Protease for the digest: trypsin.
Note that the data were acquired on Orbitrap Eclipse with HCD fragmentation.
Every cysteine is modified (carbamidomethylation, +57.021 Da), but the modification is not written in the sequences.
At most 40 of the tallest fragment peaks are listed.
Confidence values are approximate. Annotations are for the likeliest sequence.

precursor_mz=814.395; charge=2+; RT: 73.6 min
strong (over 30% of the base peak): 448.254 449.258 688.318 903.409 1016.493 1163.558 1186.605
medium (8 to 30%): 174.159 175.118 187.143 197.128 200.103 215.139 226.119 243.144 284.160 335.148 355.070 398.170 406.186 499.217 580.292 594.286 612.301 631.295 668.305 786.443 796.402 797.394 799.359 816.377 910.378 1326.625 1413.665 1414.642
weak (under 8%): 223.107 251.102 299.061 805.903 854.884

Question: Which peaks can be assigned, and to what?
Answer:
- 175.118: y1
- 335.148: y2
- 406.186: y3
- 631.295: y5
- 688.318: y6
- 816.377: y7
- 903.409: y8
- 1016.493: y9
- 1163.558: y10
- 1326.625: y11
- 1413.665: y12
- 215.139: b2
- 612.301: b5
- 197.128: b2-H2O
- 284.160: b3-H2O
- 594.286: b5-H2O
- 187.143: a2
- 200.103: internal QA
- 223.107: internal SY-CO
- 226.119: internal PQ
- 251.102: internal SY
- 398.170: internal SYF
- 499.217: internal TSYF

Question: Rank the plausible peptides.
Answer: ITSYFLSQGPQACR (confidence 0.99)

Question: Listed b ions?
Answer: b2 and b5.

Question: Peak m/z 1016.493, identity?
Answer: At m/z 1016.493 the ion is y9, which denotes the last 9 residues (LSQGPQACR), charge 1+.

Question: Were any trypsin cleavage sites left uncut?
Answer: No site was missed.